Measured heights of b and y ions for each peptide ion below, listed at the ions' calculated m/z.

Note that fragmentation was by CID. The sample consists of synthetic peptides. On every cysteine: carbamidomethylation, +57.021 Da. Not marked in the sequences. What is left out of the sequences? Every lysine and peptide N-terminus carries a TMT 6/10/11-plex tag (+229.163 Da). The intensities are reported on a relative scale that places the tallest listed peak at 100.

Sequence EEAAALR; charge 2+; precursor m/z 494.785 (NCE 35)
> 701.367: 100.00 "b5"
> 814.451: 62.01 "b6"
> 630.330: 52.00 "b4"
> 175.119: 36.01 "y1"
> 488.255: 24.00 "b2"
> 501.314: 23.00 "y5"
> 359.213: 17.00 "b1"
> 559.292: 12.00 "b3"
> 430.277: 9.00 "y4"
> 288.203: 4.00 "y2"

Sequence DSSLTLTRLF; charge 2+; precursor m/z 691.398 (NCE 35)
> 552.317: 100.00 "b8²⁺"
> 1037.599: 33.01 "y9"
> 608.859: 29.00 "b9²⁺"
> 846.477: 25.00 "b6"
> 733.393: 24.00 "b5"
> 632.345: 18.01 "b4"
> 345.197: 16.00 "b1"
> 519.261: 11.00 "b3"
> 750.451: 11.00 "y6"
> 863.535: 10.00 "y7"
> 432.229: 8.00 "b2"
> 649.403: 8.00 "y5"
> 947.525: 8.00 "b7"
> 950.567: 8.00 "y8"
> 536.319: 6.00 "y4"
> 279.170: 3.00 "y2"
> 435.271: 2.00 "y3"

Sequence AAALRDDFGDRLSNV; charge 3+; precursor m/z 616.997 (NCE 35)
> 471.764: 100.00 "b7²⁺"
> 631.322: 79.98 "b10²⁺"
> 907.463: 51.42 "y8"
> 414.250: 34.28 "b6²⁺"
> 588.346: 31.42 "y5"
> 443.282: 14.28 "b3"
> 545.298: 14.28 "b8²⁺"
> 556.366: 11.43 "b4"
> 569.262: 8.57 "y10²⁺"
> 573.809: 8.57 "b9²⁺"
> 760.395: 8.57 "y7"
> 1022.490: 8.57 "y9"
> 301.207: 5.71 "b1"
> 356.737: 5.71 "b5²⁺"
> 372.244: 5.71 "b2"
> 809.431: 5.71 "b13²⁺"
> 511.749: 2.86 "y9²⁺"
> 774.892: 2.86 "y14²⁺"
> 1137.517: 2.86 "y10"

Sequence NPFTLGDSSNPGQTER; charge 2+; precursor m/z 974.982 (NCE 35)
> 1605.750: 100.00 "y15"
> 1147.497: 62.99 "y11"
> 687.342: 54.00 "y6"
> 344.213: 48.00 "b1"
> 1262.621: 42.99 "b10"
> 689.382: 38.99 "b4"
> 802.466: 34.01 "b5"
> 1148.578: 29.00 "b9"
> 1260.582: 29.00 "y12"
> 1361.629: 26.00 "y13"
> 588.334: 21.00 "b3"
> 859.488: 18.01 "b6"
> 801.385: 14.00 "y7"
> 803.379: 14.00 "y15²⁺"
> 1774.844: 14.00 "b15"
> 1090.476: 13.00 "y10"
> 888.417: 10.00 "y8"
> 975.449: 9.00 "y9"
> 441.266: 8.00 "b2"
> 1061.547: 7.00 "b8"
> 1508.698: 6.00 "y14"
> 1544.754: 6.00 "b13"
> 1416.696: 5.00 "b12"
> 405.209: 4.00 "y3"
> 590.289: 3.00 "y5"
> 488.228: 2.00 "y9²⁺"
> 533.268: 2.00 "y4"
> 630.794: 2.00 "y12²⁺"
> 304.162: 1.00 "y2"
> 444.712: 1.00 "y8²⁺"
> 574.252: 1.00 "y11²⁺"
> 974.514: 1.00 "b7"
> 1359.674: 1.00 "b11"
> 1645.802: 1.00 "b14"

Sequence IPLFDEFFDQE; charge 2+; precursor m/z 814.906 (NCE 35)
> 343.254: 100.00 "b1"
> 700.460: 92.87 "b4"
> 1091.597: 71.44 "b7"
> 944.529: 57.13 "b6"
> 1286.558: 50.00 "y10"
> 538.214: 42.85 "y4"
> 1238.666: 42.85 "b8"
> 391.146: 35.72 "y3"
> 553.391: 35.72 "b3"
> 685.283: 35.72 "y5"
> 929.352: 21.42 "y7"
> 276.119: 14.28 "y2"
> 440.307: 14.28 "b2"
> 1076.421: 14.28 "y8"
> 1353.693: 7.14 "b9"

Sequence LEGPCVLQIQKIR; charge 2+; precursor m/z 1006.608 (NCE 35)
> 1540.919: 100.00 "y11"
> 770.963: 93.02 "y11²⁺"
> 472.297: 79.00 "b2"
> 1127.746: 64.99 "y7"
> 919.552: 62.99 "b12²⁺"
> 1669.962: 49.00 "y12"
> 863.010: 46.00 "b11²⁺"
> 886.604: 46.00 "y5"
> 1483.898: 41.99 "y10"
> 835.485: 37.99 "y12²⁺"
> 885.470: 36.01 "b6"
> 773.519: 35.01 "y4"
> 1126.613: 31.01 "b8"
> 343.254: 27.00 "b1"
> 1014.662: 27.00 "y6"
> 1838.097: 24.00 "b12"
> 529.318: 20.00 "b3"
> 786.402: 20.00 "b5"
> 1226.815: 18.01 "y8"
> 1367.755: 18.01 "b10"
> 742.453: 16.00 "y10²⁺"
> 1239.697: 16.00 "b9"
> 645.461: 12.00 "y3"
> 998.554: 12.00 "b7"
> 1725.013: 10.00 "b11"
> 1386.845: 6.00 "y9"
> 613.911: 3.00 "y8²⁺"
> 626.371: 3.00 "b4"
> 288.203: 2.00 "y2"
> 693.926: 2.00 "y9²⁺"
> 507.835: 1.00 "y6²⁺"
> 564.377: 1.00 "y7²⁺"

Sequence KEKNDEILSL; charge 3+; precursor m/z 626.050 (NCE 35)
> 772.966: 100.00 "b7²⁺"
> 829.508: 94.59 "b8²⁺"
> 651.903: 56.73 "b5²⁺"
> 716.471: 54.02 "b2"
> 873.024: 16.21 "b9²⁺"
> 574.345: 10.81 "y5"
> 219.134: 8.11 "y2"
> 358.739: 5.40 "b2²⁺"
> 537.368: 5.40 "b3²⁺"
> 594.389: 5.40 "b4²⁺"

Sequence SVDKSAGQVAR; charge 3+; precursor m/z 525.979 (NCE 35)
> 616.356: 100.00 "b8²⁺"
> 701.409: 83.98 "b10²⁺"
> 665.890: 74.02 "b9²⁺"
> 531.298: 35.01 "b3"
> 488.297: 34.01 "b5²⁺"
> 175.119: 15.00 "y1"
> 552.327: 14.00 "b7²⁺"
> 444.781: 13.00 "b4²⁺"
> 580.833: 13.00 "y9²⁺"
> 630.367: 12.00 "y10²⁺"
> 416.271: 11.00 "b2"
> 473.283: 11.00 "y4"
> 888.555: 10.00 "b4"
> 317.202: 9.00 "b1"
> 688.374: 9.00 "y7"
> 601.342: 7.00 "y6"
> 344.690: 4.00 "y7²⁺"
> 345.224: 4.00 "y3"
> 530.305: 4.00 "y5"
> 246.156: 2.00 "y2"
> 173.116: 1.00 "y3²⁺"

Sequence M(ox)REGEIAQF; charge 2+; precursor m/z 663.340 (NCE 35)
> 580.800: 100.00 "b8²⁺"
> 607.309: 43.99 "y5"
> 533.307: 28.00 "b2"
> 516.771: 20.00 "b7²⁺"
> 424.710: 16.00 "b5²⁺"
> 1032.535: 12.00 "b7"
> 481.252: 8.00 "b6²⁺"
> 294.145: 4.00 "y2"
> 365.182: 4.00 "y3"
> 377.206: 4.00 "b1"
> 848.413: 4.00 "b5"
> 949.474: 4.00 "y8"
> 961.497: 4.00 "b6"

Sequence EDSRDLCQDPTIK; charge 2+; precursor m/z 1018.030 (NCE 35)
> 687.460: 100.00 "y4"
> 1348.600: 100.00 "b9"
> 781.414: 30.00 "y11²⁺"
> 376.276: 9.00 "y1"
> 1203.661: 8.00 "y8"
> 832.400: 7.00 "b5"
> 674.804: 6.00 "b9²⁺"
> 838.927: 6.00 "y12²⁺"
> 489.360: 5.00 "y2"
> 474.240: 4.00 "b2"
> 1561.821: 4.00 "y11"
> 1659.785: 4.00 "b12"
> 590.407: 2.00 "y3"
> 717.373: 2.00 "b4"
> 802.487: 2.00 "y5"
> 830.396: 2.00 "b12²⁺"
> 930.546: 2.00 "y6"
> 945.484: 2.00 "b6"
> 1233.573: 2.00 "b8"
> 1318.687: 2.00 "y9"
> 359.213: 1.00 "b1"
> 773.854: 1.00 "b11²⁺"
> 1090.576: 1.00 "y7"

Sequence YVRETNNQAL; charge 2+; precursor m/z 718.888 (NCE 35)
> 617.823: 100.00 "b8²⁺"
> 653.341: 50.00 "b9²⁺"
> 553.793: 11.00 "b7²⁺"
> 492.302: 7.00 "b2"
> 1044.543: 7.00 "y9"
> 393.234: 6.00 "b1"
> 1106.579: 5.00 "b7"
> 496.772: 4.00 "b6²⁺"
> 777.446: 4.00 "b4"
> 945.475: 4.00 "y8"
> 992.536: 4.00 "b6"
> 648.403: 3.00 "b3"
> 878.493: 2.00 "b5"
> 1234.638: 2.00 "b8"
> 439.750: 1.00 "b5²⁺"

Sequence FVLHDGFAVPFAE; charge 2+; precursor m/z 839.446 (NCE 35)
> 1215.672: 100.00 "b9"
> 463.219: 52.00 "y4"
> 608.340: 43.99 "b9²⁺"
> 558.806: 35.01 "b8²⁺"
> 765.919: 18.01 "b12²⁺"
> 730.400: 15.00 "b11²⁺"
> 1116.604: 10.00 "b8"
> 523.287: 5.00 "b7²⁺"
> 780.393: 5.00 "y7"
> 1045.567: 5.00 "b7"
> 562.287: 4.00 "y5"
> 656.866: 4.00 "b10²⁺"
> 726.450: 4.00 "b4"
> 449.753: 3.00 "b6²⁺"
> 589.391: 3.00 "b3"
> 476.307: 2.00 "b2"
> 366.166: 1.00 "y3"
> 545.254: 1.00 "y10²⁺"